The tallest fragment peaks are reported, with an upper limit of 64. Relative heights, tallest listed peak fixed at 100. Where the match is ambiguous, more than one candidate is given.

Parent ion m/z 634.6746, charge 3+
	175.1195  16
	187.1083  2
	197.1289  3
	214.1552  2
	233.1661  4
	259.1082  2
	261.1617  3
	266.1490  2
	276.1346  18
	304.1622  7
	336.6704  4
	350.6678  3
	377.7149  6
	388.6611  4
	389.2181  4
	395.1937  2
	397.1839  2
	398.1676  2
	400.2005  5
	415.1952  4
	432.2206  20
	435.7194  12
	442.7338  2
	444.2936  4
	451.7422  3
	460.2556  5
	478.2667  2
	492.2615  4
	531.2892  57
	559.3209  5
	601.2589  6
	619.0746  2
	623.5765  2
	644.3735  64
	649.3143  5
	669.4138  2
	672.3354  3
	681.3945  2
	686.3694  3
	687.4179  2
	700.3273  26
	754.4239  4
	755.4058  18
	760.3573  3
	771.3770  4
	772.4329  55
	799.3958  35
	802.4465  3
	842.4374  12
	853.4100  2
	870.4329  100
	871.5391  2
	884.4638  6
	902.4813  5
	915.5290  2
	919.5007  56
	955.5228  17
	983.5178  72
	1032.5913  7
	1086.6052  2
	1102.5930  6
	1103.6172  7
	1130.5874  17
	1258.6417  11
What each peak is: [(175.1195, "y1"), (304.1622, "y2"), (432.2206, "y3"), (531.2892, "y4"), (266.1490, "y4²⁺"), (644.3735, "y5"), (772.4329, "y6"), (919.5007, "y7"), (460.2556, "y7²⁺"), (1032.5913, "y8"), (1103.6172, "y9"), (601.2589, "b5"), (700.3273, "b6"), (350.6678, "b6²⁺"), (799.3958, "b7"), (400.2005, "b7²⁺"), (870.4329, "b8"), (435.7194, "b8²⁺"), (983.5178, "b9"), (492.2615, "b9²⁺"), (1130.5874, "b10"), (1258.6417, "b11"), (686.3694, "b12²⁺"), (415.1952, "y3-NH3"), (754.4239, "y6-H2O"), (755.4058, "y6-NH3"), (377.7149, "y6-H2O²⁺"), (902.4813, "y7-NH3"), (451.7422, "y7-NH3²⁺"), (1086.6052, "y9-NH3"), (853.4100, "b8-NH3"), (187.1083, "a2"), (672.3354, "a6"), (842.4374, "a8"), (955.5228, "a9"), (1102.5930, "a10"), (233.1661, "IF-CO internal"), (261.1617, "IF internal"), (276.1346, "FQ internal"), (389.2181, "IFQ internal")]
Best match: DVDRDVVAIFQLVQER
Estimated probability: 99%
Close rivals: none in contention
Formula: C83H136N24O27; Theoretical neutral mass: 1901.0007 Da; Precursor error: +0.7 ppm; Backbone bonds with an ion: 11 of 15; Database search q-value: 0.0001; Source protein: Ferroxidase-like protein (FOX1, Q8LL91); Residues: 279-294; Organism: Chlamydomonas reinhardtii; Observed mass: 1901.002 Da; Stretches of unproven order: D1-D5

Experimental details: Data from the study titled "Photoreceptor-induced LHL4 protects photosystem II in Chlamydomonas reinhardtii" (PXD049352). Sampled organism(s): Chlamydomonas reinhardtii. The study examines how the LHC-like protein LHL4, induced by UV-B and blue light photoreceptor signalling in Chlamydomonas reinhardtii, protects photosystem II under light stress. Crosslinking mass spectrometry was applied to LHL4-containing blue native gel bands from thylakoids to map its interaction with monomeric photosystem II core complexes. Protease for the digest: trypsin. The experiment used Orbitrap Exploris 480 as its mass spectrometer.